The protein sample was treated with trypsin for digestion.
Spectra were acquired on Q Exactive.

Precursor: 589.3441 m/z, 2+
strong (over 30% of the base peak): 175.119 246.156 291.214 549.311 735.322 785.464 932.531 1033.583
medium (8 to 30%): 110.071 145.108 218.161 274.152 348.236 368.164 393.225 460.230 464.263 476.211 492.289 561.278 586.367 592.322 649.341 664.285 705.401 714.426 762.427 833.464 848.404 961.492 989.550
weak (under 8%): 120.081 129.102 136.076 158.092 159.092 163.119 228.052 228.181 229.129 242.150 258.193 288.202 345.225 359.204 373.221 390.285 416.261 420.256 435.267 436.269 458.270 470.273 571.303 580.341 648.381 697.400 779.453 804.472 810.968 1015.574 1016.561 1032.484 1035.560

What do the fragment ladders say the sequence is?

The uncharged mass of the precursor at m/z 589.3441 (2+) is 1176.674 Da.

From the C-terminus, the y series, with water plus one proton (19.018) as its origin:
y1 175.119: +156.101 = R
y3 345.225: +170.106 = a mass that would fit A + V, or G + L/I
y4 416.261: +71.036 = A
y6 586.367: +170.106 = a mass that would fit A + V, or G + L/I
y7 714.426: +128.059 = Q
y8 785.464: +71.038 = A
Remaining mass between the last y ion and MH+: 392.22 = a mass that would fit F + T, after taking off the terminal +144.10

Series: b; read from: N-terminus; start: a proton (1.007):
b1 246.156: +245.149 = T with the terminal +144.10
b2 393.225: +147.069 = F
b3 464.263: +71.038 = A
b4 592.322: +128.059 = Q
b5 649.341: +57.019 = G
b6 762.427: +113.086 = L/I
b7 833.464: +71.037 = A
b8 932.531: +99.067 = V
Going from the last b ion to the whole peptide (MH+ minus water): 227.14 = a mass that would fit A + R, or L/I + N, or Q + V

b 932.531 plus y 175.119 differs from the neutral mass plus two protons by 71.04 = A

The matching peptide is (itraq4)-TFAQGLAVAR; 1176.674 Da is its calculated mass. The ladders do not distinguish L from I.

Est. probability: 99%
Marked peaks: b8 932.531; y1 175.119; b1 246.156; y8 785.464; y6 586.367; whole tag 145.108; a1 218.161; y7 714.426; b5 649.341; b3 464.263; b7 833.464; b4 592.322; b2 393.225; b6 762.427; y7-NH3 697.400; y1-NH3 158.092; y2-NH3 229.129; y4 416.261; a3 436.269; GLA internal 242.150; immonium F 120.081; y3 345.225; prec-H2O++ 580.341